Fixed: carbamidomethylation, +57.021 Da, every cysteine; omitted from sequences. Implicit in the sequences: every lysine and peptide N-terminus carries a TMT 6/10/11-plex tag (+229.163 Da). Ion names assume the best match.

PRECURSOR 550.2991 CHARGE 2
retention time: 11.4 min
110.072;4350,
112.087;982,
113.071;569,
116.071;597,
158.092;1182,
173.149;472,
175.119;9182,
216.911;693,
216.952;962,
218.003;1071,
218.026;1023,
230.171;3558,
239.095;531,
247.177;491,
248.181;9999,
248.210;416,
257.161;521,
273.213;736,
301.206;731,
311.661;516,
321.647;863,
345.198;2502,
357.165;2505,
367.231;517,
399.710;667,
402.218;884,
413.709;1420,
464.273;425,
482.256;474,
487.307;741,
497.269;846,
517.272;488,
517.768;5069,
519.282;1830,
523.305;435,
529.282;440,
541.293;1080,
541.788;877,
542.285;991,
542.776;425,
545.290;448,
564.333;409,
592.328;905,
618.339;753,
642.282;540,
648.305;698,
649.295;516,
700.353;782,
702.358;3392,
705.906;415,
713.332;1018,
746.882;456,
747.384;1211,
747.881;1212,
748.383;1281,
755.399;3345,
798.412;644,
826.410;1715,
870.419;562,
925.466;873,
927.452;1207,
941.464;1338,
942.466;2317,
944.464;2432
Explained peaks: 110.07 [imm. H] | 112.09 [imm. R-NH3] | 158.09 [y1-NH3] | 175.12 [y1] | 230.17 [whole tag] | 257.16 [y2-NH3] | 345.20 [b1] | 357.17 [b4^2] | 413.71 [b5^2] | 482.26 [b2] | 541.29 [precursor-H2O^2] | 541.79 [precursor-NH3^2] | 542.29 [precursor-NH3^2 iso1] | 618.34 [y5] | 642.28 [b3] | 713.33 [b4] | 755.40 [y6] | 798.41 [a5] | 826.41 [b5]
Best hit: DHCALVR
Confidence in the match: confident
Calculated monoisotopic mass: 1098.5807 Da | Precursor neutral mass: 1098.584 Da

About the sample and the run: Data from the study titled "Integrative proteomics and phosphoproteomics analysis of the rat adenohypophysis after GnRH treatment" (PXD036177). Species of origin: Rattus norvegicus. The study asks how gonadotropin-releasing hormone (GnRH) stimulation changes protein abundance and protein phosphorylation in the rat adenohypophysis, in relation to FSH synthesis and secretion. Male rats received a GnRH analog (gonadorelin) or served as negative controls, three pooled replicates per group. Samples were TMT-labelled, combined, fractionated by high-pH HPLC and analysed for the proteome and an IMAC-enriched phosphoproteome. Proteolytic enzyme: trypsin. Fragmentation: HCD; instrument: Q Exactive HF.